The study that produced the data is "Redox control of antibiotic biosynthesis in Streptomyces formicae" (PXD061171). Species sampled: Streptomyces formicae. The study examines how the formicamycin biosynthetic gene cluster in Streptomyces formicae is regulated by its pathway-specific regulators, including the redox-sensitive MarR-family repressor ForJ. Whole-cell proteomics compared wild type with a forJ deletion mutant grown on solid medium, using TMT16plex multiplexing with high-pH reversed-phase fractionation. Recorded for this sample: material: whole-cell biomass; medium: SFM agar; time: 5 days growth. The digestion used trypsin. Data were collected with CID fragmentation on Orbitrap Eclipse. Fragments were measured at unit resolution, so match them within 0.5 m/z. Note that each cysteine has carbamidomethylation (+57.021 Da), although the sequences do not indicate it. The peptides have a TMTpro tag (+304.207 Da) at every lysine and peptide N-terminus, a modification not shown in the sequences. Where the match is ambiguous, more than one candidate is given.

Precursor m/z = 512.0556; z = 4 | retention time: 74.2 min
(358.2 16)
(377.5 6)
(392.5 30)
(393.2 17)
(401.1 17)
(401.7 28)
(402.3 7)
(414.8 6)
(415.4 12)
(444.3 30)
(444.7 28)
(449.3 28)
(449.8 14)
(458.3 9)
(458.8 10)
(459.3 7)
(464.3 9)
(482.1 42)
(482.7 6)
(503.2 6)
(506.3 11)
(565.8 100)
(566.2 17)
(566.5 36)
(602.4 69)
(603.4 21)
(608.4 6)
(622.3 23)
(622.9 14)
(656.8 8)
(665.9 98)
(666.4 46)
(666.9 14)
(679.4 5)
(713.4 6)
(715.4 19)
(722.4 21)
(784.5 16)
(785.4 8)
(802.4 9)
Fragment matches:
415.4	y8 3+
444.3	y9 3+
458.3	b6 2+
482.1	y10 3+
566.2	y7 2+
602.4	b3
603.4	b3 13C
622.3	y8 2+
665.9	y9 2+
713.4	y10-H2O 2+
715.4	b4
722.4	y10 2+
784.5	b5-H2O or y4-NH3
802.4	b5
Best candidate: SPLLSLVDDHGRK
Estimated probability: 99%
Other possibilities: nothing close
Molecular formula: C78[13C]14H155N21[15N]4O26 | Mass error: +0.3 ppm | Cleavages seen: 4 of 12 | Protein: Putative ATP-binding protein (KY5_5277c, A0A291QFS6) | Protein positions: 37-49 | Species: Streptomyces formicae | Order taken from the database: S1-L3, V7-K13